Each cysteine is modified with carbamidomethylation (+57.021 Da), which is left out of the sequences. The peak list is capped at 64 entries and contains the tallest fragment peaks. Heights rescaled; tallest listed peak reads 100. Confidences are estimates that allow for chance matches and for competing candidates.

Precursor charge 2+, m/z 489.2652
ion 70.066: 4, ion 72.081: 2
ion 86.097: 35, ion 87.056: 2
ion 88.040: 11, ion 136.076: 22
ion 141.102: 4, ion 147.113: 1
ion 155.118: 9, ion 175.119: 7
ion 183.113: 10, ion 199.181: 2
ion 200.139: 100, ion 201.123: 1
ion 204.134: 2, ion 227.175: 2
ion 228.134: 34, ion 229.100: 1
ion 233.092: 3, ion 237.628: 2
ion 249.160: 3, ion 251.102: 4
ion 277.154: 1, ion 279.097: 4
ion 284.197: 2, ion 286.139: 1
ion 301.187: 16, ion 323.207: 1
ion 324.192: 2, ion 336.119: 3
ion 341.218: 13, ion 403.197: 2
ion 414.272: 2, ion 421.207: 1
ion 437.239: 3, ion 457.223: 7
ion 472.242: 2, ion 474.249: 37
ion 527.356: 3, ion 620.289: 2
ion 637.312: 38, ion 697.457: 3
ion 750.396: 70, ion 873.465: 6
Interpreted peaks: 200.139: a2, 750.396: y6, 637.312: y5, 474.249: y4, 86.097: imm(L/I), 228.134: b2, 136.076: imm(Y), 341.218: b3, 175.119: y1, 457.223: y4-17, 70.066: imm(P), 249.160: int LY-28, 620.289: y5-17, 237.628: y4^2, 227.175: int IL, 87.056: a1, 199.181: int IL-28, 324.192: b3-17, 323.207: b3-18, 277.154: int LY, 229.100: int PM
Likeliest peptide: NILYPMAR, probability 99%
PTMs: none
Chemical formula: C44H72N12O11S
Matched intensity: 80%
Bond coverage: 4 of 7
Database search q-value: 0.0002
Protein: Lipase domain-containing protein (NEZAVI_LOCUS15157, A0A9P0MX30)
Location: 127-134
Organism: Nezara viridula
Measured neutral mass: 976.516 Da
Another precursor seems to contribute: YDGIILPGK, charge 2, m/z 488.28; its peaks: 147.113: y1, 204.134: y2, 279.097: b2, 301.187: y3, 336.119: b3, 414.272: y4, 527.356: y5, 697.457: y7

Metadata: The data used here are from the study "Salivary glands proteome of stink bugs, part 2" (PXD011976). The sample under study is from Nezara viridula. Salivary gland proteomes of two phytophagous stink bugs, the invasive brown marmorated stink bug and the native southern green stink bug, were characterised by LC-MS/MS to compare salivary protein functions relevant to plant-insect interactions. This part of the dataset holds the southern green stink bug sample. Conditions of this sample: material: salivary glands; sex and stage: mature female; extract: soluble protein extract, trypsin digest. The protease here was trypsin. The spectra were recorded on Q Exactive Plus.